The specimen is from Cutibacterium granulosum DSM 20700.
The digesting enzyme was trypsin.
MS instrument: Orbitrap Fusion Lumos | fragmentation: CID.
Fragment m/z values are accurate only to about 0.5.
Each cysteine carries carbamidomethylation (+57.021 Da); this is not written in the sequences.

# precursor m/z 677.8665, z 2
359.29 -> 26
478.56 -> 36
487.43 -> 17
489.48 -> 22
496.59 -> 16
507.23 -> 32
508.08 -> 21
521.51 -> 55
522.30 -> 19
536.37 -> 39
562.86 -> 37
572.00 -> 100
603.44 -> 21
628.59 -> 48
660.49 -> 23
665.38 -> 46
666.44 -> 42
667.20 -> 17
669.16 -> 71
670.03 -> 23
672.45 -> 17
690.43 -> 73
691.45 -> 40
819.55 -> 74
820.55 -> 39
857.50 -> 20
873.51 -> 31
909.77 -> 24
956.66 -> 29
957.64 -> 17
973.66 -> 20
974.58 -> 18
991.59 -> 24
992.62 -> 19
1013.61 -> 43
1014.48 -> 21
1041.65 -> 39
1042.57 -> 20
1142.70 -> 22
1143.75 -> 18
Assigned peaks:
- 359.29: y(3)+
- 603.44: y(5)+
- 690.43: y(6)+
- 819.55: y(7)+
- 956.66: y(8)+
- 1013.61: y(9)+
- 507.23: y(9)++
- 1142.70: y(10)+
- 572.00: y(10)++
- 628.59: y(11)++
- 536.37: b(5)+
- 665.38: b(6)+
- 672.45: y(6)-H2O+
- 669.16: precursor-H2O++
- 691.45: y(6)+ iso1
- 820.55: y(7)+ iso1
- 957.64: y(8)+ iso1
- 1014.48: y(9)+ iso1
- 1143.75: y(10)+ iso1
Best candidate: VLEGHESMLALR
Chance of being right: 99%
Mods: none
Chemical formula: C58H99N17O18S
Monoisotopic mass: 1353.7075 Da
Precursor error: +8.1 ppm
Explained intensity: 59%
Bond coverage: 8 of 11
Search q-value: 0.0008
Protein match: Large ribosomal subunit protein bL25 (rplY, U1GE44)
Protein positions: 46-57
Order not fixed by the main ion series: M8-L9, A10-R12